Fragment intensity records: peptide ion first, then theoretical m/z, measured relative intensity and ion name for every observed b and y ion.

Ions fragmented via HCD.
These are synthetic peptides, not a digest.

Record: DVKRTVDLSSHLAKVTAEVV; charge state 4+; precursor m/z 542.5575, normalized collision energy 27
118.0863  307 y1
215.1026  11 b2
217.1547  166 y2
407.7245  23 b7++
413.5544  40 b11+++
451.2491  14 b12+++
464.2665  13 b8++
474.9282  12 b13+++
517.6265  14 b14+++
550.6493  21 b15+++
551.2986  20 b10++
584.3318  65 b16+++
608.0109  110 b17+++
617.3505  47 y6
619.8280  102 b11++
651.0251  1000 b18+++
676.3701  50 b12++
684.0479  413 b19+++
699.4148  12 b6
711.8886  67 b13++
745.4454  11 y7
775.9361  39 b14++
814.4418  37 b7
825.4703  60 b15++
875.9941  38 b16++
911.5127  27 b17++
976.0340  123 b18++

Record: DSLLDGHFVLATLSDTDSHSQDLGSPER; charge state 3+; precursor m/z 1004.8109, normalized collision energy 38
175.1190  396 y1
203.0663  228 b2
304.1616  21 y2
316.1503  262 b3
401.2143  358 y3
429.2344  34 b4
488.2463  156 y4
544.2613  27 b5
545.2678  446 y5
563.2678  206 y10++
601.2828  36 b6
606.7838  82 y11++
658.3519  1000 y6
664.2973  50 y12++
714.8211  71 y13++
738.3417  463 b7
772.3346  35 y14++
773.3788  281 y7
815.8506  66 y15++
872.3926  75 y16++
885.4101  386 b8
901.4374  316 y8
922.9165  31 y17++
958.4351  73 y18++
984.4785  316 b9
988.4694  954 y9
1014.9771  41 y19++
1064.5112  33 y20++
1097.5626  182 b10
1125.5283  246 y10
1168.5997  127 b11
1212.5603  333 y11
1269.6473  61 b12
1327.5873  126 y12
1428.6350  142 y13
1543.6619  69 y14
1630.6940  175 y15
1743.7780  46 y16
1844.8257  49 y17

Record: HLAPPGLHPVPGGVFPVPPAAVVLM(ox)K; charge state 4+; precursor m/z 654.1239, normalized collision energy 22
147.1128  2 y1
251.1503  20 b2
294.1482  2 y2
322.1874  20 b3
407.2323  2 y3
410.8962  1 b13+++
412.2323  2 b8++
422.7517  9 y8++
443.9191  5 b14+++
471.2781  1000 y9++
492.9419  77 b15+++
506.3007  3 y4
510.2929  5 b10++
520.8123  1 y10++
525.2928  128 b16+++
558.3156  28 b17+++
569.3386  52 y11++
587.3300  1 b12++
590.6665  6 b18+++
605.3691  2 y5
615.8408  12 b13++
642.8729  12 y12++
643.3657  10 y19+++
665.3749  159 b14++
676.4062  3 y6
686.3984  1 b7
738.9092  319 b15++
747.4433  2 y7
787.4355  14 b16++
788.4484  7 y24+++
823.4573  18 b8
836.9697  271 b17++
844.4961  33 y8
941.5488  150 y9
1019.5785  6 b10
1040.6173  5 y10
1137.6700  15 y11
1329.7427  1 b14

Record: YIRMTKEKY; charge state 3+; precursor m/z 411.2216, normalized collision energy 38
182.0812  813 y1
217.1315  384 b3++
277.1547  192 b2
282.6518  23 b4++
310.1761  982 y2
334.6843  18 y5++
397.2231  92 b6++
433.2558  1000 b3
439.2187  238 y3
461.7444  195 b7++
478.2551  258 y7++
525.7919  206 b8++
534.7972  712 y8++
564.2963  170 b4
567.3137  178 y4
665.3439  180 b5
668.3614  63 y5
793.4389  367 b6
799.4019  48 y6
922.4815  143 b7

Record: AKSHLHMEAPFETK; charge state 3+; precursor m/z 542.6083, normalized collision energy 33
147.1128  378 y1
200.1394  307 b2
248.1605  1000 y2
269.1608  68 b5++
287.1714  53 b3
311.1658  209 y5++
337.6903  253 b6++
346.6843  16 y6++
377.2031  133 y3
403.2105  174 b7++
424.2303  72 b4
467.7318  249 b8++
476.7259  34 y8++
503.2504  324 b9++
524.2715  132 y4
537.3143  75 b5
545.2553  252 y9++
551.7767  202 b10++
601.7974  126 y10++
621.3243  727 y5
625.3110  141 b11++
670.3268  163 y11++
674.3733  237 b6
689.8323  117 b12++
692.3614  392 y6
713.8428  928 y12++
740.3561  20 b13++
777.8903  69 y13++
805.4138  32 b7
821.4039  282 y7
934.4564  88 b8
952.4445  318 y8
1005.4935  154 b9
1089.5034  244 y9
1202.5874  90 y10
1249.6146  17 b11
1378.6572  7 b12

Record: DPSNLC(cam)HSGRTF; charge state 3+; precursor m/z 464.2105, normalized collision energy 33
166.0863  158 y1
213.0870  264 b2
267.1339  50 y2
300.1190  76 b3
352.6774  414 y6++
412.6714  4 b7++
414.1619  19 b4
432.6927  622 y7++
480.2565  297 y4
489.2347  348 y8++
527.2460  30 b5
546.2562  301 y9++
567.2885  742 y5
589.7722  1000 y10++
613.2726  11 b11++
638.2986  87 y11++
704.3475  396 y6
864.3781  205 y7
977.4622  46 y8
1091.5051  5 y9

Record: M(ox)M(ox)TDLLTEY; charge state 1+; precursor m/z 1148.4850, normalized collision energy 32
182.0812  14 y1
295.0781  567 b2
396.1258  123 b3
412.1714  28 y3
511.1527  1000 b4
624.2368  391 b5
737.3208  46 b6
838.3685  17 b7

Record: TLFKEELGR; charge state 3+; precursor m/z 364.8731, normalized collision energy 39
175.1190  301 y1
215.1390  80 b2
232.1404  172 y2
310.1761  15 b5++
345.2245  375 y3
366.2060  97 y6++
431.2395  14 b7++
474.2671  419 y4
603.3097  1000 y5
731.4046  236 y6
878.4730  38 y7

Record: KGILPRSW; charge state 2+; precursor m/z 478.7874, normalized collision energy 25
186.1237  53 b2
205.0972  91 y1
292.1292  19 y2
299.2078  101 b3
333.2265  16 b6++
376.7425  25 b7++
412.2918  186 b4
448.2303  10 y3
545.2831  554 y4
658.3671  307 y5
665.4457  9 b6
771.4512  194 y6
828.4727  1000 y7

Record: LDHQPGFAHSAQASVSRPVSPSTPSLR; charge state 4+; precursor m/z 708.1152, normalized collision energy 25
175.1190  34 y1
229.1183  21 b2
236.6475  5 y4++
366.1772  236 b3
379.2138  15 y7++
433.7114  6 b8++
472.2878  16 y4
494.2358  470 b4
502.2408  171 b9++
520.7904  7 y10++
545.7569  152 b10++
556.9724  7 y16+++
581.2755  103 b11++
591.2885  13 b5
597.2958  45 b17+++
598.8409  6 y11++
642.3569  64 y12++
645.3047  126 b12++
655.3484  122 y19+++
662.6696  8 b19+++
679.0275  41 y20+++
680.8233  107 b13++
691.6802  10 b20+++
691.8912  45 y13++
724.3393  13 b14++
728.0503  16 y21+++
735.4072  177 y14++
747.0574  33 y22+++
757.4203  17 y7
770.9257  172 y15++
773.8735  10 b15++
779.4084  1000 y23+++
795.3784  16 b7
822.0945  48 y24+++
834.9550  167 y16++
866.4155  46 b8
867.7809  21 y25+++
870.4736  119 y17++
906.1232  9 y26+++
913.9896  176 y18++
982.5190  22 y19++
1003.4744  7 b9
1040.5735  16 y10
1168.6089  8 y23++

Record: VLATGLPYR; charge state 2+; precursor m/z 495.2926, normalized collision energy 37
175.1190  160 y1
213.1598  386 b2
274.6632  3 y4++
284.1969  42 b3
338.1823  16 y2
353.6978  2 y6++
385.2445  7 b4
435.2350  347 y3
442.2660  7 b5
548.3191  65 y4
605.3406  325 y5
706.3882  417 y6
777.4254  1000 y7
890.5094  112 y8

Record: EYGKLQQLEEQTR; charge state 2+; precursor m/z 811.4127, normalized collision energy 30
175.1190  108 y1
276.1666  84 y2
293.1132  57 b2
350.1347  41 b3
404.2252  141 y3
478.2296  113 b4
533.2678  295 y4
591.3137  320 b5
636.8489  242 y10++
662.3104  417 y5
665.3597  588 y11++
719.3723  140 b6
746.8914  240 y12++
775.3945  432 y6
847.4308  43 b7
903.4531  596 y7
960.5149  42 b8
1031.5116  1000 y8
1089.5575  38 b9
1144.5957  972 y9
1218.6001  14 b10
1272.6907  20 y10
1329.7122  158 y11
1346.6587  13 b11

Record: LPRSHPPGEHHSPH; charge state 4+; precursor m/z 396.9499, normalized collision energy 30
156.0768  800 y1
211.1441  8 b2
230.1345  7 b6+++
239.1139  394 y4++
253.1295  469 y2
296.1717  101 b5++
299.8036  30 y8+++
307.6433  104 y5++
332.1545  291 y9+++
340.1616  172 y3
344.6981  27 b6++
367.2452  49 b3
372.1646  58 y6++
400.6754  117 y7++
415.8794  20 b11+++
421.7352  27 b8++
444.8900  21 b12+++
449.2017  769 y8++
454.2773  84 b4
458.8852  9 y12+++
477.2205  130 y4
486.2565  125 b9++
491.2361  186 y13+++
497.7281  206 y9++
554.7859  102 b10++
591.3362  1000 b5
614.2794  52 y5
688.3889  14 b6
743.3220  74 y6
800.3434  53 y7
842.4631  11 b8
897.3962  60 y8
971.5057  73 b9

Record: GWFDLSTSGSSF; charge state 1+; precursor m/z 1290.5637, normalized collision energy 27
166.0863  30 y1
244.1080  818 b2
253.1183  130 y2
340.1503  63 y3
391.1765  234 b3
484.2038  329 y5
506.2034  988 b4
585.2515  611 y6
619.2875  1000 b5
672.2835  864 y7
706.3195  869 b6
785.3676  286 y8
807.3672  306 b7
894.3992  331 b8
900.3945  99 y9
951.4207  219 b9
1038.4528  259 b10
1047.4629  160 y10
1125.4847  156 b11